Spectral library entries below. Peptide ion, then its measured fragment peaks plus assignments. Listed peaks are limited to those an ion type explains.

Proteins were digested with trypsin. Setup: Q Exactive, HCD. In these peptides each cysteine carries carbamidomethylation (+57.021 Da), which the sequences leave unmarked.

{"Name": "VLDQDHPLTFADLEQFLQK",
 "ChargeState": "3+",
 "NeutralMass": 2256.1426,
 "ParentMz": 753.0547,
 "peak_mz": [185.165, 201.123, 213.160, 229.118, 257.161, 258.145, 275.171, 388.255, 496.179, 535.325, 663.382, 680.337, 708.331, 718.375, 792.425, 905.510, 1001.504, 1019.515, 1020.534, 1023.004, 1079.539, 1091.573, 1238.636, 1352.650, 1549.830, 1550.830],
 "RelativeIntensity": [100, 37, 36, 14, 20, 45, 34, 27, 29, 31, 25, 14, 27, 15, 46, 22, 21, 15, 40, 21, 52, 25, 14, 26, 20, 23],
 "annotation": ["a2", "int LD-CO", "b2", "int LD", "y2-H2O", "y2-NH3", "y2", "y3", "int DQDH", "y4", "y5", "a6", "b6", "y12-NH3^2", "y6", "y7", "b9-H2O", "b9", "y8", "y17^2", "y18^2", "y9", "y10", "b12", "y13", "y13+i"]}
Match confidence: 0.99

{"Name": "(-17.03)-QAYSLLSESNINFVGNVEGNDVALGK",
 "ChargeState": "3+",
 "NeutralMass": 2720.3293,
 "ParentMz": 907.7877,
 "peak_mz": [201.123, 202.082, 204.134, 217.082, 228.134, 229.118, 262.118, 317.218, 318.144, 346.139, 388.255, 400.181, 405.177, 415.161, 433.171, 487.323, 518.261, 528.245, 546.255, 659.341, 773.415, 884.447, 902.457, 1001.529, 1115.577, 1172.590, 1271.660, 1418.730, 1419.741, 1532.770, 1533.776],
 "RelativeIntensity": [9, 6, 25, 9, 9, 6, 7, 16, 10, 19, 25, 5, 12, 100, 43, 9, 7, 59, 21, 10, 26, 5, 31, 9, 7, 36, 12, 6, 6, 7, 8],
 "annotation": ["int SL", "int SN", "y2", "int SE", "int NI", "int VE", "int NF", "y3", "a3", "b3", "y4", "int GNVE", "a4", "b4-H2O", "b4", "y5", "a5", "b5-H2O", "b5", "b6", "y8", "y9-H2O", "y9", "y10", "y11", "y12", "y13", "y14", "y14+i", "y15", "y15+i"]}
Match confidence: 0.99

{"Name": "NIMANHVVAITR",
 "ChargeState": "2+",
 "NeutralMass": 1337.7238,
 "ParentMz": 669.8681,
 "peak_mz": [104.053, 110.071, 175.119, 200.139, 228.134, 252.109, 259.140, 276.166, 317.127, 359.174, 389.250, 398.245, 455.266, 460.287, 490.785, 547.792, 556.305, 559.355, 612.848, 658.424, 661.355, 795.482, 909.525, 980.562, 1111.602],
 "RelativeIntensity": [15, 10, 15, 100, 51, 4, 4, 8, 5, 13, 5, 9, 5, 13, 6, 6, 24, 25, 4, 21, 10, 18, 17, 26, 30],
 "annotation": ["M immonium", "H immonium", "y1", "a2", "b2", "int NH", "y2-NH3", "y2", "int MAN", "b3", "y3", "y7^2", "y8^2", "y4", "y9^2", "y10-NH3^2", "y10^2", "y5", "y11^2", "y6", "prec-NH3^2", "y7", "y8", "y9", "y10"]}
Match confidence: 0.99

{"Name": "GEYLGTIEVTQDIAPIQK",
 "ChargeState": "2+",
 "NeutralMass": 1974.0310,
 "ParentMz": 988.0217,
 "peak_mz": [136.075, 147.113, 159.076, 183.149, 187.071, 211.144, 243.133, 244.092, 249.159, 257.160, 258.144, 275.171, 277.154, 339.202, 345.140, 350.134, 435.224, 463.218, 485.307, 556.345, 603.276, 621.287, 669.428, 716.359, 784.455, 845.406, 912.515, 1013.561, 1112.628, 1241.673, 1354.756, 1355.759, 1455.811, 1512.824, 1513.828],
 "RelativeIntensity": [60, 7, 5, 7, 15, 5, 5, 7, 11, 12, 21, 17, 7, 17, 6, 41, 6, 6, 100, 34, 12, 5, 10, 8, 10, 5, 5, 20, 12, 22, 8, 9, 5, 11, 16],
 "annotation": ["Y immonium", "y1", "a2", "int PI-CO", "b2", "int PI", "int IE", "int QD", "int YL-CO", "y2-H2O", "y2-NH3", "y2", "int YL", "int PIQ", "int TQD", "b3", "a4", "b4", "y4", "y5", "b6-H2O", "b6", "y6", "b7-H2O", "y7", "b8-H2O", "y8", "y9", "y10", "y11", "y12", "y12+i", "y13", "y14", "y14+i"]}
Match confidence: 0.99